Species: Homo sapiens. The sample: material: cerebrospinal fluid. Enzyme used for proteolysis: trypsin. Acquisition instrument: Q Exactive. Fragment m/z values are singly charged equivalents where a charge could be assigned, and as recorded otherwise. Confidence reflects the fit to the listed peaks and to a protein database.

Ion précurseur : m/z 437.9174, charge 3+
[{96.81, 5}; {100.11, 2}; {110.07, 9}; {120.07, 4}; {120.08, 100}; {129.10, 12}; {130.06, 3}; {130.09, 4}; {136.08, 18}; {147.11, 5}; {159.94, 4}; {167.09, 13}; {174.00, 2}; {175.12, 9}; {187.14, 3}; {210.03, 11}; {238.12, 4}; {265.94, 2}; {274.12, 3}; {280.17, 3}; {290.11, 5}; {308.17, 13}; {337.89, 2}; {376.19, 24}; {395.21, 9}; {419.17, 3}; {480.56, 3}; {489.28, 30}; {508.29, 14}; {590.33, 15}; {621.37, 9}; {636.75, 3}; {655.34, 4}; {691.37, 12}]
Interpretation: H(+57.02)LSLLTTLSNR
P(correct): 55%
Next best: (+57.02)-HLSLLTTLSNR (prob. 20%); other (prob. 25%)
The site of the modification is ambiguous.
Interpreted peaks (top candidate):
489.28 y4
376.19 y3
590.33 y5
508.29 b4
167.09 a1
308.17 b2
691.37 y6
175.12 y1
395.21 b3
110.07 imm H
621.37 b5
280.17 a2